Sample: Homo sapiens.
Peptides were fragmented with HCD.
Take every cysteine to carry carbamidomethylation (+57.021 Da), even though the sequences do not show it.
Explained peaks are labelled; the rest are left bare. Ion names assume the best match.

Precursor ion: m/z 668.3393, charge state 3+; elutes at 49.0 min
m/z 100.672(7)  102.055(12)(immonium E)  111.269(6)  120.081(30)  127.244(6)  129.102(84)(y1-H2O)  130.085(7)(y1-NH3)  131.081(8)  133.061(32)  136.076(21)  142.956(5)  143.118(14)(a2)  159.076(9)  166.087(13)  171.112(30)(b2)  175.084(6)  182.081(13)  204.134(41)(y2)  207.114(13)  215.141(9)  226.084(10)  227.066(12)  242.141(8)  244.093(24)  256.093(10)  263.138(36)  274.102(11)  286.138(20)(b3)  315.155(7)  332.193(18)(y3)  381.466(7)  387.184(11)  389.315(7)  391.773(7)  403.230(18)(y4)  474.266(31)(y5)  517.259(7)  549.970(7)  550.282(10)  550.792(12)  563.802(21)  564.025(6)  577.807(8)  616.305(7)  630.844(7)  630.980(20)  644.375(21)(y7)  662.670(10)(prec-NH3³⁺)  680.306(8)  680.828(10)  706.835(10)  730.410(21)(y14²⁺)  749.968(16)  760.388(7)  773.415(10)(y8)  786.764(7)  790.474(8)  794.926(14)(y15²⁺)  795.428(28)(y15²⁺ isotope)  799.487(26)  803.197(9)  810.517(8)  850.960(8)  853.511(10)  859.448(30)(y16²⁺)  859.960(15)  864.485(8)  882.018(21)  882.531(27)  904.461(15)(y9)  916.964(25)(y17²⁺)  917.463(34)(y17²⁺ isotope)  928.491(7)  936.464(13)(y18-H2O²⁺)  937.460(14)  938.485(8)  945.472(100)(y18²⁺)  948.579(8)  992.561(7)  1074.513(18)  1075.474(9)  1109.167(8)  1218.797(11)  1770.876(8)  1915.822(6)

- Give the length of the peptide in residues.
  A total of 19 residues.

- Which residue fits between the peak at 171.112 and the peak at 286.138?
  Observed difference: 115.026. Matching residue: aspartate (D). Residue mass: 115.027.

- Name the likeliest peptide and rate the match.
  #1 LGDEETVRKAMEAVAAQGK [90%]